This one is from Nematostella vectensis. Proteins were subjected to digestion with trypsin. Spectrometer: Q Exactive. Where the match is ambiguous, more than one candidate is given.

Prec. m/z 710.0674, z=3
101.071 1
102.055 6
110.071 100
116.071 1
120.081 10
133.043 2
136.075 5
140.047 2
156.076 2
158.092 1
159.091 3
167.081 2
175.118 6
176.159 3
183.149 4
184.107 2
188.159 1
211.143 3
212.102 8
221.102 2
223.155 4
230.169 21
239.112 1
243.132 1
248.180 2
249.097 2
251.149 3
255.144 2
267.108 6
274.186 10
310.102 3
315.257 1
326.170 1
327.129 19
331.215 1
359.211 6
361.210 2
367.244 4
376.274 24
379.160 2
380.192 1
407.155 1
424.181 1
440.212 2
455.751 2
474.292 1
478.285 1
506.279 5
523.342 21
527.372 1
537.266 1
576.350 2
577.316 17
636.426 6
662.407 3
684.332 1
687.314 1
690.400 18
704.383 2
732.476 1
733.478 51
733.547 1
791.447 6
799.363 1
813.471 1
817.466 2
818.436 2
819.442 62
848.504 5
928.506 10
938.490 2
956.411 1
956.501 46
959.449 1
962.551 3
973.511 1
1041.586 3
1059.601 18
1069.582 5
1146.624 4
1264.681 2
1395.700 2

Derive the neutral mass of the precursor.
A neutral mass of 2127.180 Da follows from (m/z − 1.00728) × 3.

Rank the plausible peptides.
(tmt)-EFALEHLPNDPLFK(tmt) (confidence 0.99)

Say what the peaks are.
imm E (102.06); imm H (110.07); imm F (120.08); int(LP-CO) (183.15); int(PN-CO) (184.11); int(LP) (211.14); int(PN) (212.10); int(HL-CO) (223.16); cleaved tag (230.17); int(EH-CO) (239.11); int(LE) (243.13); int(EH-H2O) (249.10); int(HL) (251.15); int(EH) (267.11); int(DPL) (326.17); int(PND) (327.13); a1 (331.22); b1 (359.21); y4(2+) (367.24); y1 (376.27); int(LEH) (380.19); int(PNDP) (424.18); int(LPND) (440.21); a2 (478.29); b2 (506.28); y2 (523.34); int(PNDPL) (537.27); b3 (577.32); y3 (636.43); a4 (662.41); int(PNDPLF) (684.33); b4 (690.40); p-NH3(3+) (704.38); y4 (733.48); a5 (791.45); b5 (819.44); y5 (848.50); a6 (928.51); b6-H2O (938.49); b6 (956.50); y6 (962.55); y7-H2O (1041.59); y7 (1059.60); b7 (1069.58); b10 (1395.70)

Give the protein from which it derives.
Citrate synthase (NEMVEDRAFT_v1g82156, A7RI62), residues 330 to 343.

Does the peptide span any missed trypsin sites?
No.